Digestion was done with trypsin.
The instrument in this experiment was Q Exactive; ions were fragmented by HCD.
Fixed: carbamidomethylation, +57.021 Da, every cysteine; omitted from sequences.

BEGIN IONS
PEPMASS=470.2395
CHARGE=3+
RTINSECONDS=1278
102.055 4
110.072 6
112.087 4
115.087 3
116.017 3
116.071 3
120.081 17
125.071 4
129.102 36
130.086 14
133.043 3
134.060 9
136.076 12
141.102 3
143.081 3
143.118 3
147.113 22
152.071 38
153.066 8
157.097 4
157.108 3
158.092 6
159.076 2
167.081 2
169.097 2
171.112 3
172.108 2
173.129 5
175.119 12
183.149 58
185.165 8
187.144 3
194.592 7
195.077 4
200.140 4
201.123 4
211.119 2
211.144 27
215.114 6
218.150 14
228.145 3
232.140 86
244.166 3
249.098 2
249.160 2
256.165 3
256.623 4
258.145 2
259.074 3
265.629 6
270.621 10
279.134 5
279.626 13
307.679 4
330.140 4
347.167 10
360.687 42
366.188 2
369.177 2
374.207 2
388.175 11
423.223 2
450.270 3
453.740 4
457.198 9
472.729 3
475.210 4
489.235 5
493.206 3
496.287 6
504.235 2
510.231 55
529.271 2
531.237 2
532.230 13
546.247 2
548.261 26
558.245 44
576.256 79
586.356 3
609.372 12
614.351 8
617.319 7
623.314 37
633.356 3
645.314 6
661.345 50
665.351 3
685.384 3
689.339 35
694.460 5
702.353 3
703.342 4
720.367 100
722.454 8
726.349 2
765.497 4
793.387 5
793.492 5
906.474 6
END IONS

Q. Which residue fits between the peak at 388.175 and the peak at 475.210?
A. A residue mass of 87.032, that of serine (S), matches the observed gap of 87.035.

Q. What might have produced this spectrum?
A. RACSTIPLYDGR (99%)

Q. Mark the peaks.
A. 112.09 imm(R-NH3), 133.04 imm(C(cam)), 136.08 imm(Y), 157.11 y1-H2O+, 158.09 y1-NH3+, 175.12 y1+, 183.15 int. IP-CO, 194.59 b3++, 211.12 b2-NH3+, 211.14 int. IP, 215.11 y2-NH3+, 228.15 b2+, 232.14 y2+, 279.63 b5-H2O++, 330.14 y3-NH3+, 347.17 y3+, 360.69 y6++, 374.21 int. PLY, 388.18 b3+, 457.20 b4-H2O+, 475.21 b4+, 489.24 int. PLYD, 493.21 y4-NH3+, 510.23 y4+, 548.26 a5+, 558.25 b5-H2O+, 576.26 b5+, 623.31 y5+, 661.35 a6+, 689.34 b6+, 702.35 y6-H2O+, 703.34 y6-NH3+, 720.37 y6+

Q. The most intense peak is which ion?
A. The peak at m/z 720.367 is the ion y6+, which here means the last 6 residues (PLYDGR), charge 1+.

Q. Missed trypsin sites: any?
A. Number missed: 1, directly after R1.